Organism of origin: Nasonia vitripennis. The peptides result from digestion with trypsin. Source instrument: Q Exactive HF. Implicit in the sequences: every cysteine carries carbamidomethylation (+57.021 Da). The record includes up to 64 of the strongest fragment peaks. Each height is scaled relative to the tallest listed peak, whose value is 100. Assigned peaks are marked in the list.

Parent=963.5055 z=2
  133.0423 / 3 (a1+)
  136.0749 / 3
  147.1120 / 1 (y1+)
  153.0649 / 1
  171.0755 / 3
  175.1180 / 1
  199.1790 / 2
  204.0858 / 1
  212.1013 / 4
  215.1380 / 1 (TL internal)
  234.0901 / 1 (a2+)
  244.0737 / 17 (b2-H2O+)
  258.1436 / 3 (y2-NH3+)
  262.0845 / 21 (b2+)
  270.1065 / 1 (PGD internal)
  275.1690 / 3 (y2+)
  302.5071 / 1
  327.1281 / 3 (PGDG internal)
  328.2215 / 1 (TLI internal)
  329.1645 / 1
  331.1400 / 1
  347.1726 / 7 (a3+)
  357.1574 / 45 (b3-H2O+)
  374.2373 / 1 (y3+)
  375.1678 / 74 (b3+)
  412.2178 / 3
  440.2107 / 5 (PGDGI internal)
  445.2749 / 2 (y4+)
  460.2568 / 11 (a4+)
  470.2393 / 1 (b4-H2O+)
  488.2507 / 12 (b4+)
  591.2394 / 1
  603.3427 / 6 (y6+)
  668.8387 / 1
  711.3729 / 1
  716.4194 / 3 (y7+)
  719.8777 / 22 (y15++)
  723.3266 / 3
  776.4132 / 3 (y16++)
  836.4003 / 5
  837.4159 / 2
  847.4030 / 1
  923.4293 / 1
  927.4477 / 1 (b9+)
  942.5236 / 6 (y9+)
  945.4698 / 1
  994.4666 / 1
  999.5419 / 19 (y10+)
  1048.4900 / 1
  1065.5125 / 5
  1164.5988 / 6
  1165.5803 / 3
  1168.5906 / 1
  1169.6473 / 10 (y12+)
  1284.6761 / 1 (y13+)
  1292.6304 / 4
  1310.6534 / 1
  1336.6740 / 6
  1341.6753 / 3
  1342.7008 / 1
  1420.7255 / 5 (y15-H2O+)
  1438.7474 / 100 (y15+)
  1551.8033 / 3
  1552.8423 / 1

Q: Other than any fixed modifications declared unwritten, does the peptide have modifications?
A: No modifications to list.

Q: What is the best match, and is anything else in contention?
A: CTLIPGDGIGPEISAAVQK, almost certain

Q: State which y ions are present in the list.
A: y1, y2, y3, y4, y6, y7, y9, y10, y12, y13, y15 and y16.